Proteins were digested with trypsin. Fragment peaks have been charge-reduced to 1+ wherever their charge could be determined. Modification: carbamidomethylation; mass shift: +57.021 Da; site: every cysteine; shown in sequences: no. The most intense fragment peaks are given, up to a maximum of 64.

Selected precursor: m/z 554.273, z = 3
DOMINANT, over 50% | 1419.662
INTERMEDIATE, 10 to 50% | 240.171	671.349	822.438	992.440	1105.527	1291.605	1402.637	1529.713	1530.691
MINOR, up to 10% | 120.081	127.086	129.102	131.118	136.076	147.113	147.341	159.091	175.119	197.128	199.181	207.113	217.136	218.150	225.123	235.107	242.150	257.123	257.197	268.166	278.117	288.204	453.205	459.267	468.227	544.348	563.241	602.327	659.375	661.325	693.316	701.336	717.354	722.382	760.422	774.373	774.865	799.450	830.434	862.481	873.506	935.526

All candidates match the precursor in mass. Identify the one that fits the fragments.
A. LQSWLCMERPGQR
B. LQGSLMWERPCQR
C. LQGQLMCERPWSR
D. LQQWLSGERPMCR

Best fit: D
How many b and y ions match? 4 for A, 4 for B, 6 for C and 9 for D.

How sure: 0.99
Fragment ions: y1 at 175.12; y4 at 563.24; y7²⁺ at 453.21; y8 at 992.44; y9 at 1105.53; y10 at 1291.61; y11 at 1419.66; y12²⁺ at 774.37; b2 at 242.15; y11-NH3 at 1402.64; y11-H2O²⁺ at 701.34; y12-H2O at 1529.71; y12-NH3 at 1530.69; b2-NH3 at 225.12; int QQ at 257.12; Imm-W at 159.09